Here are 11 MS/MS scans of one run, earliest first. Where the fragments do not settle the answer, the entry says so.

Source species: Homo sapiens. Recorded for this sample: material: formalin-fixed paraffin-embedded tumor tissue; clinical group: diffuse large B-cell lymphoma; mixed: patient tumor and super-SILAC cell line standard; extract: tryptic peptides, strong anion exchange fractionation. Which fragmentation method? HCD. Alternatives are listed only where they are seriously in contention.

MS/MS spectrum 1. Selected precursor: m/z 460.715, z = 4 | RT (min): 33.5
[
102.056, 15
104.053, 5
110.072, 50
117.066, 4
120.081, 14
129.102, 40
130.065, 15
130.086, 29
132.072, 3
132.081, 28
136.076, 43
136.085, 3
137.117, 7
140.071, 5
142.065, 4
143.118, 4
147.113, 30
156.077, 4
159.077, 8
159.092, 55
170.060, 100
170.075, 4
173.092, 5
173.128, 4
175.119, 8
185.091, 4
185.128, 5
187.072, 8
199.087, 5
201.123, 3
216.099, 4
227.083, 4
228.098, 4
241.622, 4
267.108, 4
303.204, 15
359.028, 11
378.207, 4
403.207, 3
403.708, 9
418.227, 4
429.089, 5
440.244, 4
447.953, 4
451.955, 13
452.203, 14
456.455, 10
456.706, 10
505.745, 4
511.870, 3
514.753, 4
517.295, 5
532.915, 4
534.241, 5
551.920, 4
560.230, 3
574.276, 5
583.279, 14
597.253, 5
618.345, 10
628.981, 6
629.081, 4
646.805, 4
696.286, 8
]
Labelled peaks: 102.06 is imm E; 110.07 is imm H; 129.10 is y1-18; 130.09 is y1-17; 147.11 is y1; 159.09 is imm W; 303.20 is y3; 378.21 is y7^2; 418.23 is y4; 456.46 is precursor-17^4; 456.71 is precursor-17^4+i; 505.75 is y10-18^2; 514.75 is y10^2; 517.30 is y5; 532.92 is y15^3; 551.92 is y16^3; 574.28 is y11-18^2; 583.28 is y11^2; 618.35 is y6
First choice: WGSTNEHGSEHTVDGVK (confident)
PTMs: none | Bonds covered: 10 of 16 | Organism: Homo sapiens

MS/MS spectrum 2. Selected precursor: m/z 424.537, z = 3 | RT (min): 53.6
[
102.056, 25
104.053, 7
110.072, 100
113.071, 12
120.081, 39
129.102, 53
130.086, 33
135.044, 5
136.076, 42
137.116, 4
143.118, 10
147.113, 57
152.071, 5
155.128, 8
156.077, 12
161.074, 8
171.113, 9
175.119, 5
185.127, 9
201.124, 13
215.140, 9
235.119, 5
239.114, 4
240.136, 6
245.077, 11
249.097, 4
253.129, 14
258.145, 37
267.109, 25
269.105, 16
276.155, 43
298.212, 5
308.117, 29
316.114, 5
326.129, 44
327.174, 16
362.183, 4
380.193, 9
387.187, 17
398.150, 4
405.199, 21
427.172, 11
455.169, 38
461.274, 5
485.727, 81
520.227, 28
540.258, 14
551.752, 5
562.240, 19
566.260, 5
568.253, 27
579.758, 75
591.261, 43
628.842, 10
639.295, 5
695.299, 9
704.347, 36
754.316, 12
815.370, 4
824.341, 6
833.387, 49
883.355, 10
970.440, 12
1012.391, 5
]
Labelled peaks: 102.06 is imm E; 104.05 is imm M; 110.07 is imm H; 129.10 is y1-18; 130.09 is y1-17; 143.12 is a2; 147.11 is y1; 171.11 is b2; 185.13 is IA internal; 239.11 is HE-28 internal; 245.08 is DE internal; 249.10 is HE-18 internal; 258.15 is y2-18; 267.11 is HE internal; 269.11 is MH internal; 276.16 is y2; 316.11 is ADE internal; 326.13 is GMH internal; 362.18 is HEI-18 internal; 380.19 is HEI internal; 387.19 is y3-18; 398.15 is MHE internal; 405.20 is y3; 455.17 is GMHE internal; 485.73 is y8^2; 520.23 is y4; 540.26 is a5; 568.25 is b5; 579.76 is y10^2; 591.26 is y5; 704.35 is y6; 815.37 is y7-18; 833.39 is y7; 970.44 is y8
First choice: LGMHEIADEEK (confident)
PTMs: none | Bonds covered: 10 of 10 | Organism: Homo sapiens

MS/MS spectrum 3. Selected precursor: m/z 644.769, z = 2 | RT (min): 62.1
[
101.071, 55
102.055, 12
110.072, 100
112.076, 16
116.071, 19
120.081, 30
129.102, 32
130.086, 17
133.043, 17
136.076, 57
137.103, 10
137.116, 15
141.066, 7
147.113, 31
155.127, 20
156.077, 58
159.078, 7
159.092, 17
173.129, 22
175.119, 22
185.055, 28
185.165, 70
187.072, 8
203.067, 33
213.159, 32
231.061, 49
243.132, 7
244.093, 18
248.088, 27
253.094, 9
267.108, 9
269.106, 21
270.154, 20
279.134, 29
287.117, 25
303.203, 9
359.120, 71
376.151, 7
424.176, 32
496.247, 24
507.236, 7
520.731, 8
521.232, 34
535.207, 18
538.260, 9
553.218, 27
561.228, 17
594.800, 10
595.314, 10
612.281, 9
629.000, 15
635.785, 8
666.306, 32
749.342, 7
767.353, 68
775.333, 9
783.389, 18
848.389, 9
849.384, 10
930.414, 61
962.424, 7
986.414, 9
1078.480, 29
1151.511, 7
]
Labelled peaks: 101.07 is imm Q; 102.06 is imm E; 110.07 is imm H; 136.08 is imm Y; 156.08 is y1; 203.07 is a2; 231.06 is b2; 243.13 is LE internal; 244.09 is DQ internal; 267.11 is EH internal; 269.11 is y2-18; 287.12 is y2; 359.12 is b3; 424.18 is y3; 520.73 is y8-18^2; 521.23 is y8-17^2; 535.21 is y4-18; 553.22 is y4; 666.31 is y5; 749.34 is y6-18; 767.35 is y6; 930.41 is y7
First choice: DDQYTLEHMH (confident)
PTMs: none | Bonds covered: 8 of 9 | Organism: Homo sapiens

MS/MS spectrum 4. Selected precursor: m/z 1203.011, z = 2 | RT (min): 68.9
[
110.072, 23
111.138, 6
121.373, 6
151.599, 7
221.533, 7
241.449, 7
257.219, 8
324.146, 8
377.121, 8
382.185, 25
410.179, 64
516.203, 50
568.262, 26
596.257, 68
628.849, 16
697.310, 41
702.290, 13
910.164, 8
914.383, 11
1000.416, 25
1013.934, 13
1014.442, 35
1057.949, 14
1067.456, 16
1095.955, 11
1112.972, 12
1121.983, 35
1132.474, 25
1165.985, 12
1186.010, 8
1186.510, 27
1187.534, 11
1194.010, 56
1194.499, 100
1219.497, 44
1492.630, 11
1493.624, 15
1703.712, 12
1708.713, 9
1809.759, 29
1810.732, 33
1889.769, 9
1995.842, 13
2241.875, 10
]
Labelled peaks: 110.07 is imm H; 324.15 is HW internal; 382.19 is a5; 410.18 is b5; 516.20 is y5; 568.26 is a6; 596.26 is b6; 697.31 is b7; 702.29 is y6; 1000.42 is b10; 1013.93 is b20^2; 1057.95 is y20-18^2; 1112.97 is b22-18^2; 1121.98 is b22^2; 1132.47 is y11; 1165.99 is y23-17^2; 1186.51 is b12; 1194.01 is precursor-18^2; 1194.50 is precursor-17^2; 1219.50 is y12; 1492.63 is y15; 1493.62 is y15+i; 1703.71 is b18; 1708.71 is y17; 1809.76 is y18; 1889.77 is b19; 1995.84 is y19
First choice: GSAGHWTSESSVSGSTGQWHSESG (fairly confident)
PTMs: none | Bonds covered: 11 of 23 | Organism: Homo sapiens

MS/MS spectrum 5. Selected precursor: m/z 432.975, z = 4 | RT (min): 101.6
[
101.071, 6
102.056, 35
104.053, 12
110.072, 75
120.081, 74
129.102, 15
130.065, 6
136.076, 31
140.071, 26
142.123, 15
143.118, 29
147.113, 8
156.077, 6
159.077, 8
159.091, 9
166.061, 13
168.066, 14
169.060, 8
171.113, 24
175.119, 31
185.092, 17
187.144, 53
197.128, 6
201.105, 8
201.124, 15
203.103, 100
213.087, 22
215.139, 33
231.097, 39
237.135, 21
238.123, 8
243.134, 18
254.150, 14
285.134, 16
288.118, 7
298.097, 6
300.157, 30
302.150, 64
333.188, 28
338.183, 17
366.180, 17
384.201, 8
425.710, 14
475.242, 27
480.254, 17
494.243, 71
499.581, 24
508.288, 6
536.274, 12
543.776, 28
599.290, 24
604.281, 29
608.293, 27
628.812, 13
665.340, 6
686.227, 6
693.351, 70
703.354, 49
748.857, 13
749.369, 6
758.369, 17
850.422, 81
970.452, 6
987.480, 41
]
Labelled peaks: 102.06 is imm E; 110.07 is imm H; 120.08 is imm F; 136.08 is imm Y; 143.12 is GL-28 internal; 171.11 is GL internal; 175.12 is y1; 187.14 is a2; 197.13 is b2-18; 203.10 is TE-28 internal; 213.09 is TE-18 internal; 215.14 is b2; 231.10 is TE internal; 237.14 is VH internal; 238.12 is y3^2; 243.13 is LE internal; 285.13 is HF internal; 288.12 is TEG internal; 300.16 is EGL internal; 338.18 is y2; 384.20 is VHF internal; 425.71 is y6^2; 475.24 is y3; 494.24 is y7^2; 543.78 is y8^2; 599.29 is y9-18^2; 604.28 is y4; 608.29 is y9^2; 693.35 is y11^2; 703.35 is y5; 748.86 is y12-18^2; 749.37 is y12-17^2; 850.42 is y6; 970.45 is y7-17; 987.48 is y7
First choice: ITEGLEVHFVEHYR (confident)
PTMs: none | Bonds covered: 11 of 13 | Organism: Homo sapiens

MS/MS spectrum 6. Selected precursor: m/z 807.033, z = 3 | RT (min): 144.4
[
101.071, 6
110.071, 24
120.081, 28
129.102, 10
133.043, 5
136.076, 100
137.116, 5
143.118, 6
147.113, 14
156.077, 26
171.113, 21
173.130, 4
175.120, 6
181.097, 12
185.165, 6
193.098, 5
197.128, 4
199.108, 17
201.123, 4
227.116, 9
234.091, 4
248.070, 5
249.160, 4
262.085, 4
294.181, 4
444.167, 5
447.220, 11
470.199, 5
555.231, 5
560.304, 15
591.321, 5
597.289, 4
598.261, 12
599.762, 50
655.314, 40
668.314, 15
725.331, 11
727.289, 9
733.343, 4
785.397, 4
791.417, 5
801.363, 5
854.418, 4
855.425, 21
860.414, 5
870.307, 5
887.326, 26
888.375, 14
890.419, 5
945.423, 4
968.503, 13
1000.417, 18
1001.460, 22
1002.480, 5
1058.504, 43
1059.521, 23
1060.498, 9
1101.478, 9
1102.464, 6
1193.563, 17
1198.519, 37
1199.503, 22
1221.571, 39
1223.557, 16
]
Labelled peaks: 101.07 is imm Q; 110.07 is imm H; 133.04 is imm C(cam); 136.08 is imm Y; 143.12 is LG-28 internal; 156.08 is y1; 171.11 is LG internal; 181.10 is PT-18 internal; 199.11 is PT internal; 227.12 is y2; 248.07 is b2; 444.17 is y7^2; 470.20 is y4; 555.23 is b5; 598.26 is y5; 599.76 is y10^2; 668.31 is b6; 725.33 is b7; 727.29 is y6; 801.36 is precursor-17^3; 870.31 is y7-17; 887.33 is y7; 1000.42 is y8; 1001.46 is y17^2; 1058.50 is b10; 1101.48 is y9; 1198.52 is y10; 1221.57 is b11
First choice: SC(cam)LGHLGYLGYPTLC(cam)EQDQAH (confident)
PTMs: carbamidomethylation on C2 and carbamidomethylation on C15 | Bonds covered: 15 of 20 | Organism: Homo sapiens

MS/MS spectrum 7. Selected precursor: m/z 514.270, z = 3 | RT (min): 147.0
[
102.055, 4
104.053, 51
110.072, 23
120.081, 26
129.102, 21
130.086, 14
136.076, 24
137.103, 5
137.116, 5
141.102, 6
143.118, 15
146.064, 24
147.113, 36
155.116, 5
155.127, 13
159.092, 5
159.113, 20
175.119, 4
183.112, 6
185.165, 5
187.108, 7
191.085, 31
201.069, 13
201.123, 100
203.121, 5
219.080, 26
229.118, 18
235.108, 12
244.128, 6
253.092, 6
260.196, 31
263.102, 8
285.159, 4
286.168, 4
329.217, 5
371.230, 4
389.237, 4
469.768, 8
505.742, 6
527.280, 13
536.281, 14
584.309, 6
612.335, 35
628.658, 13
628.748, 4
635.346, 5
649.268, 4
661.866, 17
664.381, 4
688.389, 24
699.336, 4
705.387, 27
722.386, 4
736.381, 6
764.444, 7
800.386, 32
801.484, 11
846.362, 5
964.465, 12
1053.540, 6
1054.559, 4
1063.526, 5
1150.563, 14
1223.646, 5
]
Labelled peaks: 102.06 is imm E; 104.05 is imm M; 110.07 is imm H; 129.10 is y1-18; 130.09 is y1-17; 147.11 is y1; 159.11 is SV-28 internal; 187.11 is SV internal; 191.09 is a2; 201.07 is b2-18; 201.12 is ID-28 internal; 219.08 is b2; 229.12 is ID internal; 244.13 is y4-17^2; 253.09 is DH internal; 260.20 is y2; 371.23 is y3-18; 389.24 is y3; 469.77 is y8^2; 527.28 is y9^2; 612.34 is y11^2; 661.87 is y12^2; 688.39 is y6; 705.39 is y13^2; 801.48 is y7; 1053.54 is y9; 1223.65 is y11
First choice: MSVGIDHLALDEIK (fairly confident)
PTMs: none | Bonds covered: 10 of 13 | Organism: Homo sapiens

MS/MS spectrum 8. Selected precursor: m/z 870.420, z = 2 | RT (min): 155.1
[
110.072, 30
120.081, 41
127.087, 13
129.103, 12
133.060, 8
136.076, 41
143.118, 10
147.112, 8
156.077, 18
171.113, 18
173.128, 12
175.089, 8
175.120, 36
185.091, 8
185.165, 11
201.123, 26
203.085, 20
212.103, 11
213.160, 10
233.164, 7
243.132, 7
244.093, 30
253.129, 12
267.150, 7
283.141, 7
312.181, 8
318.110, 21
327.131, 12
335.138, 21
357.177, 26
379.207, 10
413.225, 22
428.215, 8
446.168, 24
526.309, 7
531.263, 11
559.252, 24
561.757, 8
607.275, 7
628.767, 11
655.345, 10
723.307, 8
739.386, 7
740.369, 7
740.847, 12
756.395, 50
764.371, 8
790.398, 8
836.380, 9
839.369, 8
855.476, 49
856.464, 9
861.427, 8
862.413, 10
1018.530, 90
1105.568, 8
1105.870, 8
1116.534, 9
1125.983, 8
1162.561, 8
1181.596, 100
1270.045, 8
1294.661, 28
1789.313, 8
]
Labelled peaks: 110.07 is imm H; 136.08 is imm Y; 173.13 is VT-28 internal; 175.09 is a2; 175.12 is y1; 201.12 is VT internal; 203.09 is b2; 243.13 is EL internal; 244.09 is DQ internal; 312.18 is y2; 318.11 is b3; 327.13 is YY internal; 357.18 is DQL internal; 413.23 is y3; 446.17 is b4; 526.31 is y4; 559.25 is b5; 655.35 is y5; 739.39 is y6-17; 756.40 is y6; 855.48 is y7; 861.43 is precursor-18^2; 1018.53 is y8; 1181.60 is y9; 1294.66 is y10
First choice: AMDQLYYVTELTHR (fairly confident)
PTMs: none | Bonds covered: 12 of 13

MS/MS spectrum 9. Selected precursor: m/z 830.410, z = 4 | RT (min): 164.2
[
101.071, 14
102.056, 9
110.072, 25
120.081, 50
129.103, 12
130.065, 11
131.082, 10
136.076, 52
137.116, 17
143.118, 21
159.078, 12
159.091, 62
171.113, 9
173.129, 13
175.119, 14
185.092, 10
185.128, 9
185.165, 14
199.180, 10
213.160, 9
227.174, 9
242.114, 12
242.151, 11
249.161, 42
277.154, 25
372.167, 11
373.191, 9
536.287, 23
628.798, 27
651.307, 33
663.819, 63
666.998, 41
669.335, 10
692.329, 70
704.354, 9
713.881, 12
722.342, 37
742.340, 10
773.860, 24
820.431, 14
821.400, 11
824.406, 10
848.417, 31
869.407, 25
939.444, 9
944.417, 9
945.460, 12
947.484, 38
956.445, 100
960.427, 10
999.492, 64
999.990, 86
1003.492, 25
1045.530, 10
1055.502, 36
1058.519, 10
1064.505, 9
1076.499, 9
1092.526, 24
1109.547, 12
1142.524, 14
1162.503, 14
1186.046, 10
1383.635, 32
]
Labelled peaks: 120.08 is imm F; 136.08 is imm Y; 143.12 is LG-28 internal; 159.09 is imm W; 171.11 is LG internal; 175.12 is y1; 185.09 is PS internal; 242.11 is GPS internal; 249.16 is LY-28 internal; 277.15 is LY internal; 536.29 is y4; 651.31 is y5; 663.82 is y12^2; 692.33 is y13^2; 722.34 is y6; 773.86 is y14^2; 821.40 is y15-18^2; 869.41 is y7; 956.45 is y8; 1045.53 is b19^2; 1055.50 is y9; 1383.64 is y13
First choice: SN(deam)STARNVTWKLGSRLYGPSSVSFADDFVR (tentative); SNSTARN(deam)VTWKLGSRLYGPSSVSFADDFVR (doubtful); SNSTARNVTWKLGSRLYGPSSVSFADDFVR isolated at M+1 (doubtful)
Organism: Homo sapiens

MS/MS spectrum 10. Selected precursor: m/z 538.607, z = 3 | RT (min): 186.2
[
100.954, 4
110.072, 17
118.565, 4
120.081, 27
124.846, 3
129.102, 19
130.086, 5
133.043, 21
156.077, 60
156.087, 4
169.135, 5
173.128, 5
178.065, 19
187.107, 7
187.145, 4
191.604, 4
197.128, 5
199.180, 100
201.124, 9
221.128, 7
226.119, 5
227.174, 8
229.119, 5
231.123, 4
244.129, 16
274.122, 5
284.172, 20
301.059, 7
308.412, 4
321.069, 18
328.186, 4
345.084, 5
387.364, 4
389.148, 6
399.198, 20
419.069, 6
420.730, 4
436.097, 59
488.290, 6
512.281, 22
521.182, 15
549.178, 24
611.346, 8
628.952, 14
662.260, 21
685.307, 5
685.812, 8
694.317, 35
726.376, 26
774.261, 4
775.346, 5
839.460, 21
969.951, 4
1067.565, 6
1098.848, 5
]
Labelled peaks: 110.07 is imm H; 133.04 is imm C(cam); 156.08 is y1; 199.18 is a2; 201.12 is DI-28 internal; 227.17 is b2; 229.12 is DI internal; 244.13 is DK internal; 274.12 is IC(cam) internal; 284.17 is y2; 321.07 is C(cam)C(cam) internal; 328.19 is LDV internal; 389.15 is C(cam)DI internal; 399.20 is y3; 436.10 is C(cam)C(cam)D internal; 512.28 is y4; 549.18 is IC(cam)C(cam)D internal; 611.35 is y5; 662.26 is b5; 685.31 is y11-18^2; 685.81 is y11-17^2; 694.32 is y11^2; 726.38 is y6; 775.35 is b6; 839.46 is y7; 1067.57 is y9
First choice: LIC(cam)C(cam)DILDVLDKH (confident)
PTMs: carbamidomethylation on C3 and carbamidomethylation on C4 | Bonds covered: 10 of 12 | Organism: Homo sapiens

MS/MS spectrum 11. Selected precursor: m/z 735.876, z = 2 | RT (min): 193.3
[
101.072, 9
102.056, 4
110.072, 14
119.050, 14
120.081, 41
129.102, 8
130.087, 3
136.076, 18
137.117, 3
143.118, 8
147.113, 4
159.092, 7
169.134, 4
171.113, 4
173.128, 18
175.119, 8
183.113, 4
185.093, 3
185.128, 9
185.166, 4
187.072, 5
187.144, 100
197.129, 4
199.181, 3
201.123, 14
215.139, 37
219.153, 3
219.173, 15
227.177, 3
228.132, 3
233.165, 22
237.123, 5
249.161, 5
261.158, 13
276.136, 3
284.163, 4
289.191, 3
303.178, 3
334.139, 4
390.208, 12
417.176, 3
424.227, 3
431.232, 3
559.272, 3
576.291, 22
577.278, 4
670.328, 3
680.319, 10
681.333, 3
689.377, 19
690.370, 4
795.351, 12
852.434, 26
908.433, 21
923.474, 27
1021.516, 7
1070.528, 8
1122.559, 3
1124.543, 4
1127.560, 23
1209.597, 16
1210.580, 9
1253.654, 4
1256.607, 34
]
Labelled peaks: 102.06 is imm E; 120.08 is imm F; 136.08 is imm Y; 159.09 is imm W; 175.12 is y1; 187.07 is EG internal; 187.14 is a2; 197.13 is b2-18; 215.14 is b2; 276.14 is GFA internal; 303.18 is y3; 334.14 is EGF internal; 390.21 is y4; 559.27 is y5-17; 576.29 is y5; 689.38 is y6; 852.43 is y7; 923.47 is y8; 1070.53 is y9; 1127.56 is y10; 1256.61 is y11
First choice: TIEGFAYLWSGAR (confident)
PTMs: none | Bonds covered: 10 of 12 | Organism: Homo sapiens